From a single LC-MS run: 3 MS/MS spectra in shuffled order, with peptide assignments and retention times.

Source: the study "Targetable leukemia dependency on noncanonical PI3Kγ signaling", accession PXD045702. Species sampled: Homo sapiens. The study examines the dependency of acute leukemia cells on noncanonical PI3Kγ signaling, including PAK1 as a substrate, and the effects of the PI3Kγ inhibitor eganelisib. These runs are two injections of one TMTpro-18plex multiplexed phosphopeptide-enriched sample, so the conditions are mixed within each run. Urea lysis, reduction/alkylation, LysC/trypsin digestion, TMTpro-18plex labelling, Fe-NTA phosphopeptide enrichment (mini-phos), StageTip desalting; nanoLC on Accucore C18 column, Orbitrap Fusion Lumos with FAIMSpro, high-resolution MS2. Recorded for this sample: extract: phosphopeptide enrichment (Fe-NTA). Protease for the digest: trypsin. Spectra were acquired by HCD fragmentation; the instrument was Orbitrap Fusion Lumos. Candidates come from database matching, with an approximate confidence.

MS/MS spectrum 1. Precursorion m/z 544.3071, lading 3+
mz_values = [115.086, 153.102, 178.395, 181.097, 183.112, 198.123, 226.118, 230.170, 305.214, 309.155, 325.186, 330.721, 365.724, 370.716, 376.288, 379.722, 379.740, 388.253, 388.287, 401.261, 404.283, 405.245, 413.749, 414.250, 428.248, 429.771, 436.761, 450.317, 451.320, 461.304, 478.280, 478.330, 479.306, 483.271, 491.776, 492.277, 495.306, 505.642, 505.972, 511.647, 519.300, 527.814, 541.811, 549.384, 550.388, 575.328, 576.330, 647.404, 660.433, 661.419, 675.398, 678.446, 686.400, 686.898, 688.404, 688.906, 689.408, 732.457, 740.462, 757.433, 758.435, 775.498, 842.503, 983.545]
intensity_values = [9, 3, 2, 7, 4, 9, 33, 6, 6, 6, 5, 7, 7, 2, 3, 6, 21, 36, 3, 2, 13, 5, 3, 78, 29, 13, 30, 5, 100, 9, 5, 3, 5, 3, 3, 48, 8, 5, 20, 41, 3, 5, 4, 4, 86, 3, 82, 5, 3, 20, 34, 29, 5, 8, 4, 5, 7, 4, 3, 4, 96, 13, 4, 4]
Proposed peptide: [TMTpro]-VGDVT[Phospho]PQVK[TMTpro], very strong
Matched peaks: 451.320 y1, 550.388 y2, 678.446 y3, 775.498 y4, 388.253 y4 2+, 404.283 b1, 461.304 b2, 576.330 b3, 675.398 b4, 660.433 y3-H2O, 661.419 y3-NH3, 379.740 y4-NH3 2+, 429.771 y5-H3PO4 2+, 479.306 y6-H3PO4 2+, 758.435 b5-H3PO4, 983.545 b7-H3PO4, 376.288 a1, 647.404 a4, 511.647 precursor-H3PO4 3+, 198.123 int. PQ-CO, 226.118 int. PQ, 325.186 int. PQV, 305.214 tag ion
Eluted at 42.8 min

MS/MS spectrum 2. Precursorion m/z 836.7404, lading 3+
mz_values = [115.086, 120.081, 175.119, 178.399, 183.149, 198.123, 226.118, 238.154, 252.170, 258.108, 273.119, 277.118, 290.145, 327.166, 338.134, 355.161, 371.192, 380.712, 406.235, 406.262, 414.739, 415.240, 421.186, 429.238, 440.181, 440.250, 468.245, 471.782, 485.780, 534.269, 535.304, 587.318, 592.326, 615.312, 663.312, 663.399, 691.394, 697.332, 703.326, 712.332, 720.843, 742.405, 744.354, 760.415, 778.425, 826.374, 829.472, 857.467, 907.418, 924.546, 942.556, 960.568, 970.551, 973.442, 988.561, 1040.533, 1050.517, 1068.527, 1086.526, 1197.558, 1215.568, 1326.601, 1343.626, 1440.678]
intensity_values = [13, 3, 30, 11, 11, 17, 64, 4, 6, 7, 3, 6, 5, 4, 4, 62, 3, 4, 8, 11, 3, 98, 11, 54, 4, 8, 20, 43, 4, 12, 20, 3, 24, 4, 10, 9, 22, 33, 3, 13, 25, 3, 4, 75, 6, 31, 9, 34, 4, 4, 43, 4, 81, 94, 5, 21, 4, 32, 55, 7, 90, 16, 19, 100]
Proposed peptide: [TMTpro]-TEGVS[Phospho]PIPQEIFEYLMDR, very strong
Matched peaks: 175.119 y1, 290.145 y2, 421.186 y3, 534.269 y4, 697.332 y5, 826.374 y6, 973.442 y7, 1086.526 y8, 1215.568 y9, 1343.626 y10, 1440.678 y11, 720.843 y11 2+, 406.262 b1, 535.304 b2, 592.326 b3, 691.394 b4, 1068.527 b7, 273.119 y2-NH3, 1197.558 y9-H2O, 1326.601 y10-NH3, 663.312 y10-H2O 2+, 712.332 y11-NH3 2+, 760.415 b5-H3PO4, 857.467 b6-H3PO4, 970.551 b7-H3PO4, 1050.517 b7-H2O, 663.399 a4, 1040.533 a7, 198.123 int. PQ-CO, 226.118 int. PQ, 258.108 int. QE, 277.118 int. FE, 355.161 int. PQE, 371.192 int. QEI, 440.181 int. FEY, 468.245 int. IPQE, 615.312 int. PQEIF, 744.354 int. PQEIFE, 120.081 immonium F
Eluted at 131.7 min

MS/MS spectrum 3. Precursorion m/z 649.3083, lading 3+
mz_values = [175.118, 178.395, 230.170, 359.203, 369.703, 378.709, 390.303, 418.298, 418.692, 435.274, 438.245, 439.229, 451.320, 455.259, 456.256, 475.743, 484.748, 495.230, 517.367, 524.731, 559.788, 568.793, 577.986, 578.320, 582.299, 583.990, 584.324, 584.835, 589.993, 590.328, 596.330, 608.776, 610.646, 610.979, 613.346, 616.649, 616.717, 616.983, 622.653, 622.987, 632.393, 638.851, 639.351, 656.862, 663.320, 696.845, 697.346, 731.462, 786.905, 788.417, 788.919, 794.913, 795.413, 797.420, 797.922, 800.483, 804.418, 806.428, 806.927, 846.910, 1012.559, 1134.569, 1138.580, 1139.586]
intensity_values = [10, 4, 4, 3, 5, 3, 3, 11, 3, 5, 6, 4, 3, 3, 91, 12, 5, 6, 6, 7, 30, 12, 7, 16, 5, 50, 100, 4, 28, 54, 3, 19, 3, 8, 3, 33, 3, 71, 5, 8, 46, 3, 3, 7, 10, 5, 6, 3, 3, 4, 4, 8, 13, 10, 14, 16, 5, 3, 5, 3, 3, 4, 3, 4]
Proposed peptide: [TMTpro]-LVDVS[Phospho]PDRGS[Phospho]PPSR, very strong
Matched peaks: 175.118 y1, 359.203 y3, 456.256 y4, 418.692 y7 2+, 524.731 y9 2+, 418.298 b1, 517.367 b2, 632.393 b3, 731.462 b4, 438.245 y4-H2O, 439.229 y4-NH3, 582.299 y6-H3PO4, 369.703 y7-H3PO4 2+, 475.743 y9-H3PO4 2+, 608.776 y11-H3PO4 2+, 800.483 b5-H3PO4, 1012.559 b7-H3PO4, 584.835 b8-H3PO4 2+, 613.346 b9-H3PO4 2+, 696.845 b10-H3PO4 2+, 390.303 a1, 616.649 precursor-H3PO4 3+, 616.983 precursor-H3PO4 3+ isotope, 697.346 b10-H3PO4 2+ isotope
Eluted at 38.0 min